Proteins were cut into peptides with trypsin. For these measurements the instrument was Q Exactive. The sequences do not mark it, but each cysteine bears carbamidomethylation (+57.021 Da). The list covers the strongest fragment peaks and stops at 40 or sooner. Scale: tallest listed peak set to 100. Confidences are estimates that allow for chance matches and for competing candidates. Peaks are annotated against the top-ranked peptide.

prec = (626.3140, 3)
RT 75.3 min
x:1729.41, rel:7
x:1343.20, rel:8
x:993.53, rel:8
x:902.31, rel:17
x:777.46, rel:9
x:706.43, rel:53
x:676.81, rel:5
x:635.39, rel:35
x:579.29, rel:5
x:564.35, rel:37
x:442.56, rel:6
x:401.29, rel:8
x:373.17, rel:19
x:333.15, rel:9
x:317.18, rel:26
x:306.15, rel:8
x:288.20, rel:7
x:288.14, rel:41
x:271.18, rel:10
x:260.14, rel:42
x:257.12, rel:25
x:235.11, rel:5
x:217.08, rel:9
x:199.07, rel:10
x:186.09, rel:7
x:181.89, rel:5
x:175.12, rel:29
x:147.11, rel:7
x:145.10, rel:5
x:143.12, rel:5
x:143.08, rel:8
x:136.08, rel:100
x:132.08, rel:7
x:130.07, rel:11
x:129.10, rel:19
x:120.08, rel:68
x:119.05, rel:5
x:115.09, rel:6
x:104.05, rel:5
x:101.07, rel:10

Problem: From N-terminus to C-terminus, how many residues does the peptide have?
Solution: 16 residues in total.

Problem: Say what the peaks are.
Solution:
175.12 → y1
288.20 → y2
401.29 → y3
564.35 → y4
635.39 → y5
706.43 → y6
777.46 → y7
288.14 → b2
271.18 → y2-NH3
260.14 → a2
115.09 → internal-AA-CO
143.08 → internal-AA
186.09 → internal-GQ
199.07 → internal-TD-H2O
217.08 → internal-TD
235.11 → internal-AY
306.15 → internal-AAY
333.15 → internal-FGQ
101.07 → Imm-Q
120.08 → Imm-F
136.08 → Imm-Y

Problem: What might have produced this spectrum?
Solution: TWFGQYTDTAAAYLLR, 0.99

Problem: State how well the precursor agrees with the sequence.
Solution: The m/z should be 626.3125 in theory, so the error is +2.5 ppm.